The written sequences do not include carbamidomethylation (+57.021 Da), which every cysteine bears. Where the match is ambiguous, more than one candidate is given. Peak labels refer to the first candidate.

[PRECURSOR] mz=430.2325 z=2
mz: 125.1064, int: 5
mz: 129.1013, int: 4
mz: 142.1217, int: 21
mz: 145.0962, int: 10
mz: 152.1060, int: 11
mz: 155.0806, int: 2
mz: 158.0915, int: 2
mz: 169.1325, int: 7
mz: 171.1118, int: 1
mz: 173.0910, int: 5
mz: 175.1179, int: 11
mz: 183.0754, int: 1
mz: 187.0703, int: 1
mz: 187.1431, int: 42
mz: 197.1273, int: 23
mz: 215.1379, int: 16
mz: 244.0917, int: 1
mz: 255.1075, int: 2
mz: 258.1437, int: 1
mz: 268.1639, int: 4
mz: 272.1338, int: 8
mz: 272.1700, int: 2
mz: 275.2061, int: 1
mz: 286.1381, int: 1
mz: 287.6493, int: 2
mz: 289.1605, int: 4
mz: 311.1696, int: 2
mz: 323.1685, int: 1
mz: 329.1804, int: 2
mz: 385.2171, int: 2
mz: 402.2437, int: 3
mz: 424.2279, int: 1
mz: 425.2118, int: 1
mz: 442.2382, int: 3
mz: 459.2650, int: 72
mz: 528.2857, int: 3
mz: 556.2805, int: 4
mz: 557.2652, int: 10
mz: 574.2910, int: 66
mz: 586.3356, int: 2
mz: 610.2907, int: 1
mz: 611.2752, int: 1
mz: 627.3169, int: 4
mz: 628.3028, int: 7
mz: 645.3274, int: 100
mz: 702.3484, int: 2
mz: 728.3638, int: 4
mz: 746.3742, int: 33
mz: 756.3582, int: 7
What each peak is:
int(TA-CO) 145.0962
int(TA-H2O) 155.0806
y1-NH3 158.0915
int(GL) 171.1118
int(TA) 173.0910
y1 175.1179
int(AN(deam)) 187.0703
a2 187.1431
b2-H2O 197.1273
b2 215.1379
int(AN(deam)G) 244.0917
b3-H2O 268.1639
y2-NH3 272.1338
int(N(deam)GL) 286.1381
y5++ 287.6493
y2 289.1605
y6++ 323.1685
y3-NH3 385.2171
y3 402.2437
y4-NH3 442.2382
y4 459.2650
y5-NH3 557.2652
y5 574.2910
y6-NH3 628.3028
y6 645.3274
y7-H2O 728.3638
y7 746.3742
Proposed peptide: LTAN(deam)GLNR (99%)
Chemical formula: C35H62N12O13 | Monoisotopic mass: 858.4559 Da | Mass error: -6.4 ppm | Species: Flavobacterium johnsoniae | Observed mass: 858.450 Da | Stretches of unproven order: none

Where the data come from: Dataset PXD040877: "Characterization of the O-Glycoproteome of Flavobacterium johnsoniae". Sample organism: Flavobacterium johnsoniae UW101. Conditions of this sample: strain: UW101; material: soluble fraction; extract: SDS-PAGE gel bands, trypsin digest. Peptides were produced with trypsin as the protease. The spectra were recorded on Orbitrap Fusion Lumos.